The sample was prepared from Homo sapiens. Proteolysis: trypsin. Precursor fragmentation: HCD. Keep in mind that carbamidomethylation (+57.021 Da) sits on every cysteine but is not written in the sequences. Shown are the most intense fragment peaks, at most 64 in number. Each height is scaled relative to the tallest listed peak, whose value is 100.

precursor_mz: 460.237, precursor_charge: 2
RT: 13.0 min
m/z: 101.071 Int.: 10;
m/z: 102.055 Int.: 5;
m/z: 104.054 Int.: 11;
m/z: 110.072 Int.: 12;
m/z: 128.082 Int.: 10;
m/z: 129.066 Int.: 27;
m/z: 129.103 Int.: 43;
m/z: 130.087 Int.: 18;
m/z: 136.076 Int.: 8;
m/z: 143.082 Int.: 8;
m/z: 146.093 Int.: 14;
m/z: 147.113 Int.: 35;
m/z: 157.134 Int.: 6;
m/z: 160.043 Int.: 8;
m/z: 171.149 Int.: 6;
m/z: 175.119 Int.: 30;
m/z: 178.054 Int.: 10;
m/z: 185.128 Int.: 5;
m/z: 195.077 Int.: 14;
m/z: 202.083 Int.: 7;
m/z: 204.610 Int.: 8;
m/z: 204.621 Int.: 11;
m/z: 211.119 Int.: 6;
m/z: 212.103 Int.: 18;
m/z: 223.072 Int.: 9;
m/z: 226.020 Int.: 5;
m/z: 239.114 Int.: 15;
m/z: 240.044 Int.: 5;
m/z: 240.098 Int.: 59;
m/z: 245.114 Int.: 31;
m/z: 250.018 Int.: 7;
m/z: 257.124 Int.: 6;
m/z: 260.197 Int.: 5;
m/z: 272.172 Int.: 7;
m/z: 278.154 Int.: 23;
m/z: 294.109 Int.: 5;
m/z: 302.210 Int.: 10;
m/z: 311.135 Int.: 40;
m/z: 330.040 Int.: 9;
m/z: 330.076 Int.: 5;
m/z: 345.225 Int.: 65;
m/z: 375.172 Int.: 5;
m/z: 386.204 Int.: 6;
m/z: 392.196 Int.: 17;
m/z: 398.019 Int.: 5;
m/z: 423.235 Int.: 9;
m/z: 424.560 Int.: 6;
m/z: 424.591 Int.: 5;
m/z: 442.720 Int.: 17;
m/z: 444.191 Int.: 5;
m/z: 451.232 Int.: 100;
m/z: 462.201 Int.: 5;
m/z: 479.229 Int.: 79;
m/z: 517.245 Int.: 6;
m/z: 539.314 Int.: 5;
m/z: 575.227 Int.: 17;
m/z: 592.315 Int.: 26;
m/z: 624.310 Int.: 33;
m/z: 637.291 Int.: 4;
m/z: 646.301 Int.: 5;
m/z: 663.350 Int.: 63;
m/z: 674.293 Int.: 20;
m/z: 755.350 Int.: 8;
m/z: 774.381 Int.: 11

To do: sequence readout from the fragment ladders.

The precursor is at m/z 460.237, its charge is 2+, and its neutral mass is 918.459 Da.

y-ion ladder, read starting at the C-terminus, from H2O plus a proton (19.018):
y1 147.113: +128.095 = K
y2 278.154: +131.041 = M
y3 392.196: +114.042 = N
y4 479.229: +87.033 = S
y5 592.315: +113.086 = L/I
y6 663.350: +71.035 = A
The whole peptide (MH+) lies 256.12 above the last y ion, matching tentatively Q + Q

Putting the steps together: <gap 256.12>ALSNMK. This is not a full sequence. Read L as L or I.

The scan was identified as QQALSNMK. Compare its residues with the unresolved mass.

256.12 Da is QQ, whose residues add up to 256.117.
Calculated mass 918.459 Da; observed 918.459 Da.

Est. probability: 0.99
Annotation: a1 = 101.071 | Imm-M = 104.054 | y1-H2O = 129.103 | y1-NH3 = 130.087 | y1 = 147.113 | internal AL-CO = 157.134 | internal AL = 185.128 | internal SN = 202.083 | b2-H2O = 239.114 | b2-NH3 = 240.098 | b2 = 257.124 | y2 = 278.154 | b3-NH3 = 311.135 | y3-NH3 = 375.172 | internal ALSN = 386.204 | y3 = 392.196 | b4-H2O = 423.235 | precursor-H2O 2+ = 451.232 | y4-NH3 = 462.201 | y4 = 479.229 | y5 = 592.315 | b6-H2O = 624.310 | y6 = 663.350 | b7-H2O = 755.350 | y7-NH3 = 774.381